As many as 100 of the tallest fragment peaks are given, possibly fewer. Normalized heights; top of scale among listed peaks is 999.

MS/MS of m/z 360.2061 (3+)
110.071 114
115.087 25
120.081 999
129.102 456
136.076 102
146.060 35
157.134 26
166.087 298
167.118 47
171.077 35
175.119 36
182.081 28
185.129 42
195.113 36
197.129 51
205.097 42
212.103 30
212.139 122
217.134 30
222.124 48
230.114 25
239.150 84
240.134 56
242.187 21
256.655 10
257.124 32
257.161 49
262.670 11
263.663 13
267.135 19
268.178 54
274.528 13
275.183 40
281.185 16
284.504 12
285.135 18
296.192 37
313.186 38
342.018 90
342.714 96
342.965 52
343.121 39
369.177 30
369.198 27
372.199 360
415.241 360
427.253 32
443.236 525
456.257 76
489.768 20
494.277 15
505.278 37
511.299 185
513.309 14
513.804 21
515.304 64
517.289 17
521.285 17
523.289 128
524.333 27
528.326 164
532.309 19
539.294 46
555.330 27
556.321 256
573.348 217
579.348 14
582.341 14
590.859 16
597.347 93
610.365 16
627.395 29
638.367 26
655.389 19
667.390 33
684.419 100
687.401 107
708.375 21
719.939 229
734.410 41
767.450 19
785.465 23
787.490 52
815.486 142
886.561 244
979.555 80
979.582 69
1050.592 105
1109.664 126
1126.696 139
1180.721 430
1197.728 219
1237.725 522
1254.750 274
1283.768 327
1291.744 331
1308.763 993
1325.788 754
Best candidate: RTNAIKQTF
Probability: 0.99
Other contenders: none close
Modified residues: none
Chemical formula: C47H79N15O14
Calculated monoisotopic mass: 1077.5931 Da
Precursor error: +3.1 ppm
Matched intensity: 30%
Bonds covered: 6 of 8
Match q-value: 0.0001
Matched peaks: {"166.087": "y1", "267.135": "y2", "523.289": "y4", "372.199": "b3", "443.236": "b4", "222.124": "b4++", "556.321": "b5", "684.419": "b6", "342.714": "b6++", "505.278": "y4-H2O", "539.294": "b5-NH3", "667.390": "b6-NH3", "415.241": "a4", "528.326": "a5", "120.081": "Imm-F"}

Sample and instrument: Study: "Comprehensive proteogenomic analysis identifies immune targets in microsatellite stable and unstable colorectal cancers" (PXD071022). The biological source of the sample is Homo sapiens. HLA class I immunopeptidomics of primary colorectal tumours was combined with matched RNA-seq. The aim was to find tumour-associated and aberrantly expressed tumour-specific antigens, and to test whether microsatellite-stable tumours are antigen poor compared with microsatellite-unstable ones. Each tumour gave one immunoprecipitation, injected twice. The peptides were measured without protease digestion. The instrument was Orbitrap Ascend.